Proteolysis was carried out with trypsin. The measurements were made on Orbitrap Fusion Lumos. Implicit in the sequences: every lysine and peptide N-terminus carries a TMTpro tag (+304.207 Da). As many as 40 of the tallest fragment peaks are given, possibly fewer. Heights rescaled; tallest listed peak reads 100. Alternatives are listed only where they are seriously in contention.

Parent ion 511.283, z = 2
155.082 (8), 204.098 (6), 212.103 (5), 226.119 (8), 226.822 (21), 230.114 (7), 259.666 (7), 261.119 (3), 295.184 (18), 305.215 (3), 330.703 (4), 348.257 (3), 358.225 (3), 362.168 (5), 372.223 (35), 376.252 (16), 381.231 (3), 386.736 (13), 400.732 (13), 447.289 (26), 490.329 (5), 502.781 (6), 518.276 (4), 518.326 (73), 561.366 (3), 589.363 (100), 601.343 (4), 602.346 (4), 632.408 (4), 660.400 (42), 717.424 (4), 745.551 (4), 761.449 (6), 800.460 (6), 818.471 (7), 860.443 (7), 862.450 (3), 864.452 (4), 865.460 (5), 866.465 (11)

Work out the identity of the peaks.
204.098 y(2), 212.103 internal ATG-H2O, 230.114 internal ATG, 261.119 y(3), 305.215 tag ion, 348.257 a(1), 362.168 y(4), 376.252 b(1), 447.289 b(2), 490.329 a(3), 518.326 b(3), 561.366 a(4), 589.363 b(4), 632.408 a(5), 660.400 b(5), 761.449 b(6), 800.460 b(7)-H2O, 818.471 b(7)

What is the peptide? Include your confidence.
AAAAATGAN - 99%

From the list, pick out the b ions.
b1, b2, b3, b4, b5, b6 and b7.

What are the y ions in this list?
y2, y3 and y4.